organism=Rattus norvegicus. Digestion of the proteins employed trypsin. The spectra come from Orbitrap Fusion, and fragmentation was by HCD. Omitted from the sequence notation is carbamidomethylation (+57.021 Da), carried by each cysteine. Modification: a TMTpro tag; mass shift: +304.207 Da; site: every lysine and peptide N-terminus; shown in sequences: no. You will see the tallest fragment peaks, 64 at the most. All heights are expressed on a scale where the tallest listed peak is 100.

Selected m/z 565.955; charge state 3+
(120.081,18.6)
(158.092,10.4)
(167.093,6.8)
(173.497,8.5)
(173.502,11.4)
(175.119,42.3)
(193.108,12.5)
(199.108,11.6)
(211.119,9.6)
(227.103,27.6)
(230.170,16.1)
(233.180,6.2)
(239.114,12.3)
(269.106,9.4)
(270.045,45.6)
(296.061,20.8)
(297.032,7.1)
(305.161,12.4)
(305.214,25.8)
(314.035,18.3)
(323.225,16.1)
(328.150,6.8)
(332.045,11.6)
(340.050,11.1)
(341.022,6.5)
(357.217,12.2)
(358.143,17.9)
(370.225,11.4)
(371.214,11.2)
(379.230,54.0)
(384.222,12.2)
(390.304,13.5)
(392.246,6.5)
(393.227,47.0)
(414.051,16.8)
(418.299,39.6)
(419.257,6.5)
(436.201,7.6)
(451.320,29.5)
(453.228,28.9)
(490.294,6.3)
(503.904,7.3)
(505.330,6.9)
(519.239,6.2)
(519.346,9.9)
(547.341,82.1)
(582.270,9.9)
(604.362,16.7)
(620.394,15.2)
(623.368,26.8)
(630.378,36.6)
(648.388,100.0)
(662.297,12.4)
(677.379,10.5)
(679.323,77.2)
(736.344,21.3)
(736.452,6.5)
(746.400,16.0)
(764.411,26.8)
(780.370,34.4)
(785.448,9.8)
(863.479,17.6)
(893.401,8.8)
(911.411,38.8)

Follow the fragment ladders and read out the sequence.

Precursor m/z 565.955 at 3+ works out to 1694.843 Da neutral mass.

The y series is read from the C-terminus and starts from water plus a proton (19.018):
y1 175.119: +156.101 = R
y3 453.228: +278.109 = a gap that could be D + Y, or F + M
y4 582.270: +129.042 = E
y5 679.323: +97.053 = P
y6 780.370: +101.047 = T
y7 911.411: +131.041 = M
From the final y ion to the whole peptide (MH+): 784.44 = an unresolved gap

b series from the N-terminal end, starting value H+ (1.007):
b1 418.299: +417.292 = L/I with the terminal +304.21
b2 547.341: +129.042 = E
b3 648.388: +101.047 = T
b4 785.448: +137.060 = H

Together the steps give LETHMTPE[278.109 Da]R, with each open stretch written as its mass. Each L may be isoleucine.

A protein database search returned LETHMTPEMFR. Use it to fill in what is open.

- MF: calculated 278.109, observed 278.109
The whole peptide comes to 1694.844 Da, against 1694.843 measured.

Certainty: 99%
Peaks accounted for:
120.081	Imm-F
158.092	y1-17
175.119	y1
199.108	TP internal
211.119	TH-28 internal
227.103	PE internal
239.114	TH internal
269.106	HM internal
305.161	y2-17
305.214	cleaved tag
328.150	TPE internal
358.143	PEM internal
384.222	b4-18(2+)
390.304	a1
393.227	b4(2+)
418.299	b1
436.201	y3-17
453.228	y3
519.346	a2
547.341	b2
582.270	y4
620.394	a3
630.378	b3-18
648.388	b3
662.297	y5-17
679.323	y5
780.370	y6
785.448	b4
893.401	y7-18
911.411	y7